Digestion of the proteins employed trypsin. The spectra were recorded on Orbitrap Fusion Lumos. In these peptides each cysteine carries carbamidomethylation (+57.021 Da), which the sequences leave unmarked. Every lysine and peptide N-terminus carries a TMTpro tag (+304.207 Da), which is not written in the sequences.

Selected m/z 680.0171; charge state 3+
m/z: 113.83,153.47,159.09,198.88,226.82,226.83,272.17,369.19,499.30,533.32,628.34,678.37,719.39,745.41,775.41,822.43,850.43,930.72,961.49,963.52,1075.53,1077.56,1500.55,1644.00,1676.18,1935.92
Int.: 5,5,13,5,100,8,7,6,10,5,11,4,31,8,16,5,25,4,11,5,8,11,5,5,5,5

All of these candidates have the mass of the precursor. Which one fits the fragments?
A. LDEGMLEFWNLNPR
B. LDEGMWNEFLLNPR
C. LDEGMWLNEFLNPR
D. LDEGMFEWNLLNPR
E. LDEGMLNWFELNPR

E

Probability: 99%
Assignments: [(272.17, "y2+"), (499.30, "y4+"), (628.34, "y5+"), (775.41, "y6+"), (961.49, "y7+"), (1075.53, "y8+"), (533.32, "b2+"), (719.39, "b4+"), (850.43, "b5+"), (963.52, "b6+"), (1077.56, "b7+"), (369.19, "y3-NH3+"), (822.43, "a5+"), (159.09, "W immonium")]